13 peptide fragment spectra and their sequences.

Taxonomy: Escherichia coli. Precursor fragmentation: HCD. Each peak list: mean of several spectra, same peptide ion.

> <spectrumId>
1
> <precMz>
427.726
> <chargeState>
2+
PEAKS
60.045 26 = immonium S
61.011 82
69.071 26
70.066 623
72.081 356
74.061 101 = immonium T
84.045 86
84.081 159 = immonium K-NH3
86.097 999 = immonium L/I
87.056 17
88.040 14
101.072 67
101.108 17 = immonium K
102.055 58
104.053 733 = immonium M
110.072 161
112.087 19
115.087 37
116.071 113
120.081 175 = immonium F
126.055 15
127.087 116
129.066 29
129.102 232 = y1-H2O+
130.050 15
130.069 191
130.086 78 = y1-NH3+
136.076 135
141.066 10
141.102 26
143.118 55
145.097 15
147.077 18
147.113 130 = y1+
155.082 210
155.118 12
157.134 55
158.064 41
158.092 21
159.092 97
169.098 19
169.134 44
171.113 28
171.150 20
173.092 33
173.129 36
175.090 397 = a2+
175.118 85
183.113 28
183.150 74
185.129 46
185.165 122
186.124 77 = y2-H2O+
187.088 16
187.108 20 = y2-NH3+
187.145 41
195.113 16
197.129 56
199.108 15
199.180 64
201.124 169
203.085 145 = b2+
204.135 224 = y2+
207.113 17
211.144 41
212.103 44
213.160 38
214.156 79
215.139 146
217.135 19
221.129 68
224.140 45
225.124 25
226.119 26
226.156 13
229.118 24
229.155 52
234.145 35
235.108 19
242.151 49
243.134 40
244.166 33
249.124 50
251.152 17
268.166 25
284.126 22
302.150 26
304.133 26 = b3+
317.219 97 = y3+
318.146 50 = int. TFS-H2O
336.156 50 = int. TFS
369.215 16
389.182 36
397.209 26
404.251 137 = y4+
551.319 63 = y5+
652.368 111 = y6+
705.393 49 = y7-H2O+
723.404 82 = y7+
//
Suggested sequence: MATFSLGK, probability 0.99
Share of listed intensity explained: 47%; From protein: Putative RNA-binding protein YbcJ (ybcJ, P0AAS7); Species: Escherichia coli

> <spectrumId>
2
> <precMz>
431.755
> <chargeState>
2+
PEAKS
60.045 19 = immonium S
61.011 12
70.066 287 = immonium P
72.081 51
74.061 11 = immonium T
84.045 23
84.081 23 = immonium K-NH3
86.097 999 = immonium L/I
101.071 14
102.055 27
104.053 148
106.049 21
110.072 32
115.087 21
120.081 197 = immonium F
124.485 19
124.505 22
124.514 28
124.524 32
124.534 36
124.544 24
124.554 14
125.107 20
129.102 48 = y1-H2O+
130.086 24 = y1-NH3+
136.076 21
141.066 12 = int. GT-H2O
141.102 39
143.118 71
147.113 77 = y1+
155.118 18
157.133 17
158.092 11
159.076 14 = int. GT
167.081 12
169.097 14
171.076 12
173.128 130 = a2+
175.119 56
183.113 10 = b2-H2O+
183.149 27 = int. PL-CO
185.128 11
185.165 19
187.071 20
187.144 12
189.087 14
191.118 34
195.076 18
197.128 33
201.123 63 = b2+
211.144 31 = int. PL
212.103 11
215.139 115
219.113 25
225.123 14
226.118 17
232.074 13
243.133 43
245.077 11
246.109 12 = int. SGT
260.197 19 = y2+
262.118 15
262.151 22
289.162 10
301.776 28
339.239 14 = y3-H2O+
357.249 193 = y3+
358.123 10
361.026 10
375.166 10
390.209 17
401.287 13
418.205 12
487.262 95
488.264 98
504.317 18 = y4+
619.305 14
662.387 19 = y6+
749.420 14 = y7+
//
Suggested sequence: LSGTFPLK, probability 0.99
Share of listed intensity explained: 59%; From protein: Ferric citrate uptake sigma factor regulator FecR (fecR, P23485); Species: Escherichia coli

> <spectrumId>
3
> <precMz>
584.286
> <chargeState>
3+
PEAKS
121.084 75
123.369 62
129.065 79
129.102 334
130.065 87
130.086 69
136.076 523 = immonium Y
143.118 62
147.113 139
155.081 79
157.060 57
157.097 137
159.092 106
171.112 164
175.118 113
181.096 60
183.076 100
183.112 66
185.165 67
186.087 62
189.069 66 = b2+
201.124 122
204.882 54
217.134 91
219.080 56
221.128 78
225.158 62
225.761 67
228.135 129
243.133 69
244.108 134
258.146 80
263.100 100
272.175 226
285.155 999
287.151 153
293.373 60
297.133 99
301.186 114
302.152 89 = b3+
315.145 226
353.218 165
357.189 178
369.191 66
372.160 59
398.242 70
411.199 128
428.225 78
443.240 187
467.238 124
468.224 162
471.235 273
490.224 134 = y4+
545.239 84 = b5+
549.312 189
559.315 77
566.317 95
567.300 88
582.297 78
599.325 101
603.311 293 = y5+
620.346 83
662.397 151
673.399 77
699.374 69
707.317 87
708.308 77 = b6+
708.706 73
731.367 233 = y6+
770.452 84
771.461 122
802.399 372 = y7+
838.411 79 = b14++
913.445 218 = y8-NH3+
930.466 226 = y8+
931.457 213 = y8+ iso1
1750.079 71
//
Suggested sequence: MGLQN(deam)YLQAQIREEG, probability 0.99
Share of listed intensity explained: 25%; From protein: Bacterioferritin (bfr, P0ABD3); Species: Escherichia coli

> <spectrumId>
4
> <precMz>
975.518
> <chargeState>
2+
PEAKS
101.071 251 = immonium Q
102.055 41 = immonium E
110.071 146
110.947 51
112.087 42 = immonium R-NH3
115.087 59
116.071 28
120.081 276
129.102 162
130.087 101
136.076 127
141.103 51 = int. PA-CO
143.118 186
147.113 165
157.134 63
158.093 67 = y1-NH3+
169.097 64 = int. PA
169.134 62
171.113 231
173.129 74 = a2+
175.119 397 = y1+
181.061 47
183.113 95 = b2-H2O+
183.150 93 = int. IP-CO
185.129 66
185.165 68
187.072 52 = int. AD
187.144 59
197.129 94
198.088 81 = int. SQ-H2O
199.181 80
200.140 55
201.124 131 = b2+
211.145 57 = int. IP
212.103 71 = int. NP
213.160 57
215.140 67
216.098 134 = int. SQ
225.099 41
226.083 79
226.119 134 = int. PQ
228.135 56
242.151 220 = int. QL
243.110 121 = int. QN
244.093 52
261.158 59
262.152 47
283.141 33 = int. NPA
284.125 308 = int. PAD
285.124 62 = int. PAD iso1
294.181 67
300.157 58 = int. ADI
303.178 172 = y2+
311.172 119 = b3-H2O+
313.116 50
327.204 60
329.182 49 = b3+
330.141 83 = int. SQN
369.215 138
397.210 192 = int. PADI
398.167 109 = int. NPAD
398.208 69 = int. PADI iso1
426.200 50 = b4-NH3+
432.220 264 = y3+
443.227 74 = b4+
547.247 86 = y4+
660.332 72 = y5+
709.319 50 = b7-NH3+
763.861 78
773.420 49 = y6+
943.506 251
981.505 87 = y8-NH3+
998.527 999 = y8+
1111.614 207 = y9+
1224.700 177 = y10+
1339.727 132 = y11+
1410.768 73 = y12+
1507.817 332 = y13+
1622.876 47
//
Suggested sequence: LSQNPADIIPQLLDEQR, probability 0.99
Share of listed intensity explained: 65%; From protein: Flagellar transcriptional regulator FlhC (flhC, P0ABY7); Species: Escherichia coli

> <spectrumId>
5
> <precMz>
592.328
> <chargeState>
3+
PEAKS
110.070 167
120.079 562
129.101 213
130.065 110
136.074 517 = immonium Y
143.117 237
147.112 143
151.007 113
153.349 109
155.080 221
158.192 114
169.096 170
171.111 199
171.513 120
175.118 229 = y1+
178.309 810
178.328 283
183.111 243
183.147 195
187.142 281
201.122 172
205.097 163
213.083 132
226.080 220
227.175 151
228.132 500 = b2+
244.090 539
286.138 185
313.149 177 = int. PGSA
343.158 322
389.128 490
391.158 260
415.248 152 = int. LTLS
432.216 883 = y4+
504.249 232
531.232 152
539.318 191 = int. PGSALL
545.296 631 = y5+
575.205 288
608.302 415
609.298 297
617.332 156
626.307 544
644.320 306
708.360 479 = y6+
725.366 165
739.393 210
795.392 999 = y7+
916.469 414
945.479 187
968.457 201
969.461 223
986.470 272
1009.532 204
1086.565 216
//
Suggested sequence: LNPGSALLTLSYLGAER, probability 0.90
Share of listed intensity explained: 29%; From protein: Enoyl-[acyl-carrier-protein] reductase [NADH] FabI (fabI, P0AEK4); Species: Escherichia coli

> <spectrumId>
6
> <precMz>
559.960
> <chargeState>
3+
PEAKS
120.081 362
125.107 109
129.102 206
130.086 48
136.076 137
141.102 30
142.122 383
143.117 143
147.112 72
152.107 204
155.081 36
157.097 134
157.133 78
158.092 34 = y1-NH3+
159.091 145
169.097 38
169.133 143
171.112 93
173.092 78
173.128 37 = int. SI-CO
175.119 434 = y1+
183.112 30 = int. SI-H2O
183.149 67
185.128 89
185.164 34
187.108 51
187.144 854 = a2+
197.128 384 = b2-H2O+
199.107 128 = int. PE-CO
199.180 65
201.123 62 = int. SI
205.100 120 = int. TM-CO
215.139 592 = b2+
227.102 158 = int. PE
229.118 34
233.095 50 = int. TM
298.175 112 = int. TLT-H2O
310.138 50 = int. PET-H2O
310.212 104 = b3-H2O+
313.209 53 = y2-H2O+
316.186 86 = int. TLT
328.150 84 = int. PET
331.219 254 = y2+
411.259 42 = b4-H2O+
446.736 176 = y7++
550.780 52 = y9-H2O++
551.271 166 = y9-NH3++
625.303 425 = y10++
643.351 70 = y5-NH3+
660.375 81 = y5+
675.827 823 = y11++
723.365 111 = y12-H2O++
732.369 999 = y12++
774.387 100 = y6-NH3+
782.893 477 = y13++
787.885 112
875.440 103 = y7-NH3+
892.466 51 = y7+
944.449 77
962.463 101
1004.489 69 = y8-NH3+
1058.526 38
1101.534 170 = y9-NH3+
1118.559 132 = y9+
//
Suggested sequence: LTLTMPETMSIERR, probability 0.99
Share of listed intensity explained: 71%; From protein: Cysteine synthase A (cysK, P0ABK5); Species: Escherichia coli

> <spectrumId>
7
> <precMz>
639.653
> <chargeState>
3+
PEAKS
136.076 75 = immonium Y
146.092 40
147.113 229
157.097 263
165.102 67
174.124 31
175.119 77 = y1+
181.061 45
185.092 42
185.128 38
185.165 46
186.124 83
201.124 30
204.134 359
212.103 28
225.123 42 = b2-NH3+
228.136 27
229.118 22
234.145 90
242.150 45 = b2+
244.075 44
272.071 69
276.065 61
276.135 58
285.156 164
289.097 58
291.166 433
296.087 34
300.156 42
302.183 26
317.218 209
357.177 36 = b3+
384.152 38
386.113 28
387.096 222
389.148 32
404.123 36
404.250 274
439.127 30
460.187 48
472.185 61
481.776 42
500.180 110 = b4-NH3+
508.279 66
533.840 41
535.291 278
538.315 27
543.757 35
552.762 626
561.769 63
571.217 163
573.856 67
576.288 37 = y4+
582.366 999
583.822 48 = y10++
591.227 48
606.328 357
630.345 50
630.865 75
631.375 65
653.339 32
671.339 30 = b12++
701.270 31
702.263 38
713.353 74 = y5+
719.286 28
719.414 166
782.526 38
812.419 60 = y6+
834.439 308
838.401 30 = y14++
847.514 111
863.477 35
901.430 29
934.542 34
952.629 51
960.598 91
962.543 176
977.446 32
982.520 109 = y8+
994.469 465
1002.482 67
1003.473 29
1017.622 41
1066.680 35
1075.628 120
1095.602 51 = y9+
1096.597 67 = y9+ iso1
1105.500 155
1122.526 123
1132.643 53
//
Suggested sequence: LQDC(cam)YAALGIVHTHYR, probability 0.90
Share of listed intensity explained: 9%; From protein: GTP pyrophosphokinase (relA, P0AG20); Species: Escherichia coli

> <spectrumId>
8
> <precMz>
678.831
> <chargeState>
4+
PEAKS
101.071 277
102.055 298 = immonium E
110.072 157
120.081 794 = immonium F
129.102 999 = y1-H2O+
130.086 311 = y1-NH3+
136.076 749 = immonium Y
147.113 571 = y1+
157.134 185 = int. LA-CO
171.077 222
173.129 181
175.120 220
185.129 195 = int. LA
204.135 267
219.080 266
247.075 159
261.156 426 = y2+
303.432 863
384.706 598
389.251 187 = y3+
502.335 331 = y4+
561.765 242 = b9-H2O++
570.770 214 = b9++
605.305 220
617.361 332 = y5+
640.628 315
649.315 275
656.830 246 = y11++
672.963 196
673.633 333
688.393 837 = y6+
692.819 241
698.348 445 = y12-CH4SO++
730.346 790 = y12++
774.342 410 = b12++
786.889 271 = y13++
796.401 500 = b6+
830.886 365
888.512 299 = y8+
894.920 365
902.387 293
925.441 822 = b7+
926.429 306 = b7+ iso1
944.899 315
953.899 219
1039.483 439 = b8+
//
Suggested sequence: LYRDTFENTLM(ox)M(ox)YNSLADLKNK, probability 0.99
Share of listed intensity explained: 64%

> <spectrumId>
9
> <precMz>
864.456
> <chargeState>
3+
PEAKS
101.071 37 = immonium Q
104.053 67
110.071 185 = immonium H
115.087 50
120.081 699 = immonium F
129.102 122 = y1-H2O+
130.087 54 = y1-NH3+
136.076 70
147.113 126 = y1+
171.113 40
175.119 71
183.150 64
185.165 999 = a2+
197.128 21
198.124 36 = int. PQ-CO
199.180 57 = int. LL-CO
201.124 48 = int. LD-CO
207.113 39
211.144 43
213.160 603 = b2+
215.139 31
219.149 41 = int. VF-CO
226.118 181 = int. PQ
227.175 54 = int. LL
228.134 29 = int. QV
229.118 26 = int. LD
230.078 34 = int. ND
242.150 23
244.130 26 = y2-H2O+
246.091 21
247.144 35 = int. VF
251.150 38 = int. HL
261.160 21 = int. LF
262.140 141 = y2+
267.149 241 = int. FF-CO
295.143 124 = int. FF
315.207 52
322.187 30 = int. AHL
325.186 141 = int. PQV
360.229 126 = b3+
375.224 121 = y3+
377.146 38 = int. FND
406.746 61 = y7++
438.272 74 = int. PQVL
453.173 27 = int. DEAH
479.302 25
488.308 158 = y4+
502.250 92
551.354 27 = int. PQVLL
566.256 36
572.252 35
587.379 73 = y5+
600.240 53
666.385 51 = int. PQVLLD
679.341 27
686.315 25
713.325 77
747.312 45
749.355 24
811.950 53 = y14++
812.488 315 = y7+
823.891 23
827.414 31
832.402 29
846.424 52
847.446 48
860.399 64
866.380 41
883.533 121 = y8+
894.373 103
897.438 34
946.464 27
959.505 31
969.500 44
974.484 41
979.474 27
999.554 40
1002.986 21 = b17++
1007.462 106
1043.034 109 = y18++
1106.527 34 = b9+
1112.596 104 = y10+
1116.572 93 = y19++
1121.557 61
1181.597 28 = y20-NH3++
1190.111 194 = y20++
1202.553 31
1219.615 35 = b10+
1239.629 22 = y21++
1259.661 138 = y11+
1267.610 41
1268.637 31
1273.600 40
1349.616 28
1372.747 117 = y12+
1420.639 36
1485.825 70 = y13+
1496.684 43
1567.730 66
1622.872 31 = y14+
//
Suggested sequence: LVFFFDEAHLLFNDAPQVLLDK, probability 0.99
Share of listed intensity explained: 75%; From protein: Uncharacterized protein YjgR (yjgR, P39342); Species: Escherichia coli

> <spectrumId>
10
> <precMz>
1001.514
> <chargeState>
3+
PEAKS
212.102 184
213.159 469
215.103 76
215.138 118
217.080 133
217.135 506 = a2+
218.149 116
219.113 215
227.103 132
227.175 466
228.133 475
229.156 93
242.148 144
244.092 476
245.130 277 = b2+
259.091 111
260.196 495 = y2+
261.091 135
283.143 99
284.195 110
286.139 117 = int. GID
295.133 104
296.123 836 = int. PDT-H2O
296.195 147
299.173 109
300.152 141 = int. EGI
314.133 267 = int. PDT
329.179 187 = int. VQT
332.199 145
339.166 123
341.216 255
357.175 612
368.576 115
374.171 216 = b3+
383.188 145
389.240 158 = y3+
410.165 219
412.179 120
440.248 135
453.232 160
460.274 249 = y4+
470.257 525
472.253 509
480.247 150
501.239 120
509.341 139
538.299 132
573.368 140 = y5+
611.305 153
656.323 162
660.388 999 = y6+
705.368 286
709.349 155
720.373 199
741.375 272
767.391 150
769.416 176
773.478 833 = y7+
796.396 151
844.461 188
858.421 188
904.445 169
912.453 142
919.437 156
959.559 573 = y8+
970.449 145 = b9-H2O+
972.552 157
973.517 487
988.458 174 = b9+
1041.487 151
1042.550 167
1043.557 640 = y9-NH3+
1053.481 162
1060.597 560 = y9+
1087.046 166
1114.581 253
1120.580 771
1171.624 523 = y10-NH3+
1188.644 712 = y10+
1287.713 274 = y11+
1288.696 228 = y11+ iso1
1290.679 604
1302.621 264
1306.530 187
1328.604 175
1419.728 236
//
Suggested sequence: LMEEGIDSLSLN(deam)PDTVVQTWLSLAELK, probability 0.99
Share of listed intensity explained: 40%; From protein: Phosphoenolpyruvate synthase (ppsA, P23538); Species: Escherichia coli

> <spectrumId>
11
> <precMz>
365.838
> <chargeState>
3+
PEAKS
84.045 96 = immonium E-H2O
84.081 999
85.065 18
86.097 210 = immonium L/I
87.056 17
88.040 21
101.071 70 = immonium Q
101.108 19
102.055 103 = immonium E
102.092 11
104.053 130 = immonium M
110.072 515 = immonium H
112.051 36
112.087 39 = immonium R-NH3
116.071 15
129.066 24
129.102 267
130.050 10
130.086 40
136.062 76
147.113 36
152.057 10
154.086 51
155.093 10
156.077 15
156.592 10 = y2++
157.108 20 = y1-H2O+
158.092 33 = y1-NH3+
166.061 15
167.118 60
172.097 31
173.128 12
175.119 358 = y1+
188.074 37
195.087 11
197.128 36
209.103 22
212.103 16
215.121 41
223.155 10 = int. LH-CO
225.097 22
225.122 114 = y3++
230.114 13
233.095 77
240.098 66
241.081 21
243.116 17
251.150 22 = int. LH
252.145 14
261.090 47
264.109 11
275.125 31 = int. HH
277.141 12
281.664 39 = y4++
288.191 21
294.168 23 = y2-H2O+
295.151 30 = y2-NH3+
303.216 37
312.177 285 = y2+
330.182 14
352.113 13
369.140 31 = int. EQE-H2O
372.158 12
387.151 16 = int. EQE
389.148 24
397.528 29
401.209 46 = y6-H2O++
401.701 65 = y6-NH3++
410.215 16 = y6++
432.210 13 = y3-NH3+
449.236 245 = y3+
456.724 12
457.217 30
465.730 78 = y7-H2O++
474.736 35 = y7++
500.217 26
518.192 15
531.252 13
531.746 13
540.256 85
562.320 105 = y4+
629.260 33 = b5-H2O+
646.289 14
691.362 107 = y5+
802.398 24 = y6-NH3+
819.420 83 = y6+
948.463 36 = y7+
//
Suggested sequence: M(ox)EQELHHR, probability 0.99
Share of listed intensity explained: 54%; From protein: Chaperone protein ClpB (clpB, P63284); Species: Escherichia coli

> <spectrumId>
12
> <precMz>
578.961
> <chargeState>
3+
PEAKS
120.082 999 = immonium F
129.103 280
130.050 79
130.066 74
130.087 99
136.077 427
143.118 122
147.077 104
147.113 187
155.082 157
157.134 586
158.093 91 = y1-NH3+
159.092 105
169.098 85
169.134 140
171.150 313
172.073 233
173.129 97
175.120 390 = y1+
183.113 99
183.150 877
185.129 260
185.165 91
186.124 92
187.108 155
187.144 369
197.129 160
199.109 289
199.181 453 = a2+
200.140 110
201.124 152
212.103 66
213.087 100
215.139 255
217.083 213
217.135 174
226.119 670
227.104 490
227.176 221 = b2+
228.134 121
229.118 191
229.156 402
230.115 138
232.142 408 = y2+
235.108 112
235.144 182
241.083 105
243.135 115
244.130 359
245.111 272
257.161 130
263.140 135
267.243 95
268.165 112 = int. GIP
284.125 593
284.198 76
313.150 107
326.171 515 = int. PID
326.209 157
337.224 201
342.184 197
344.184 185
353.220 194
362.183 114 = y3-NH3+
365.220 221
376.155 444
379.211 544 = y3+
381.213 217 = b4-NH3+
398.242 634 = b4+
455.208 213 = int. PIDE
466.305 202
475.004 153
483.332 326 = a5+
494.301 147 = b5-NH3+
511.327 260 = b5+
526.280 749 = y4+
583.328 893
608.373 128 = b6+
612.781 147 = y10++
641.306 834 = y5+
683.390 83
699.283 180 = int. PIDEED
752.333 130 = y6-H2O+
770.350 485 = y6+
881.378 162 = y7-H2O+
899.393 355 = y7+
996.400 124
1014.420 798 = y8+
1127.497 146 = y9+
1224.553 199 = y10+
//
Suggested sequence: LLNGIPIDEEDFFGR, probability 0.99
Share of listed intensity explained: 42%; From protein: USG-1 protein (usg, P08390); Species: Escherichia coli

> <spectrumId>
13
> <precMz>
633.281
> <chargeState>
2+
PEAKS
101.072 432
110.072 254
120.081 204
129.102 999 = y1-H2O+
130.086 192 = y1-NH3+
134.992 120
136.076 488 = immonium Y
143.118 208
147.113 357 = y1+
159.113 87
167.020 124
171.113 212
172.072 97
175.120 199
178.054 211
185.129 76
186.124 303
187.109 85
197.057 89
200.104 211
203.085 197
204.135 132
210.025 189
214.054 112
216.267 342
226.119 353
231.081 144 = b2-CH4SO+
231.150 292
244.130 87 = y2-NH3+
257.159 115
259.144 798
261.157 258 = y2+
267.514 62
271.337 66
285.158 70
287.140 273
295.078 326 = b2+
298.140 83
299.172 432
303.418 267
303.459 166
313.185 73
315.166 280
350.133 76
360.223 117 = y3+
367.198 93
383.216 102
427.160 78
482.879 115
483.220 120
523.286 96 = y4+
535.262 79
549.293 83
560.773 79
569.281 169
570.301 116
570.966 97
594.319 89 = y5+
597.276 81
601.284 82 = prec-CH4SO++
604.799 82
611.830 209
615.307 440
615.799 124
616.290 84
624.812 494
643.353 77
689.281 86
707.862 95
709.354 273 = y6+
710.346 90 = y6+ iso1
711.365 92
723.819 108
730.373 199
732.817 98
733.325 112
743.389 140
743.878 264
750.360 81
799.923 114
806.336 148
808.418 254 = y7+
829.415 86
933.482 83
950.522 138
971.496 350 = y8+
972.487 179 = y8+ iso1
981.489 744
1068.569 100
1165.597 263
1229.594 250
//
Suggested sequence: M(ox)M(ox)YVDAYVNK, probability 0.99
Share of listed intensity explained: 25%; From protein: Hydroxamate siderophore receptor FhuE (fhuE, P16869); Species: Escherichia coli